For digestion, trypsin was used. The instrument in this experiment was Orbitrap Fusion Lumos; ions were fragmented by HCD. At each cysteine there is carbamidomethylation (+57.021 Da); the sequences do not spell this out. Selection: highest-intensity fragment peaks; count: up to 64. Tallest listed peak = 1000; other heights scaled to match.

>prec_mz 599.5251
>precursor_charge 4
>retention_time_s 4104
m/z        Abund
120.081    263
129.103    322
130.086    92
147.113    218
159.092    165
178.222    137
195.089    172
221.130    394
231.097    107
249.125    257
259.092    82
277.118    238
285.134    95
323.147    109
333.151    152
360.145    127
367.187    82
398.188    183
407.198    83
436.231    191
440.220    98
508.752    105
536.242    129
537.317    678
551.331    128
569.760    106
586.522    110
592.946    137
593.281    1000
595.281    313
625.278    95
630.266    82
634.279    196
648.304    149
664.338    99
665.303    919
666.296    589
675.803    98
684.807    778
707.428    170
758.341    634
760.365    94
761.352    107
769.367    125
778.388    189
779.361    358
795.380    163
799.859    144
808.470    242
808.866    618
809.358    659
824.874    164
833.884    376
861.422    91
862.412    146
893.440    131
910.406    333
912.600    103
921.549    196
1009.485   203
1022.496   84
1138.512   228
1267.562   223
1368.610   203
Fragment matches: 120.08 -> immonium F; 129.10 -> y1-H2O; 130.09 -> y1-NH3; 147.11 -> y1; 195.09 -> b2; 221.13 -> internal-TF-CO; 231.10 -> internal-TE; 249.13 -> internal-TF; 259.09 -> internal-EE; 323.15 -> b4; 333.15 -> b7²⁺; 398.19 -> y6²⁺; 407.20 -> y3; 436.23 -> b5; 440.22 -> b9²⁺; 536.24 -> y4; 569.76 -> y9²⁺; 625.28 -> y10-H2O²⁺; 634.28 -> y10²⁺; 664.34 -> y5; 665.30 -> b7; 675.80 -> y11-H2O²⁺; 684.81 -> y11²⁺; 758.34 -> y12²⁺; 761.35 -> b8-NH3; 778.39 -> b8; 795.38 -> y6; 799.86 -> y13-H2O²⁺; 808.87 -> y13²⁺; 861.42 -> b9-H2O; 862.41 -> b9-NH3; 910.41 -> y7; 1009.49 -> y8; 1138.51 -> y9; 1267.56 -> y10; 1368.61 -> y11
Best hit: GHGAINDLTFTEEVDMKEMEK selected as M+1 (confidence 0.75); or GHGAIN[Deamidated]DLTFTEEVDMKEMEK (confidence 0.05)
Deamidation and a 13C precursor both add about 1 Da.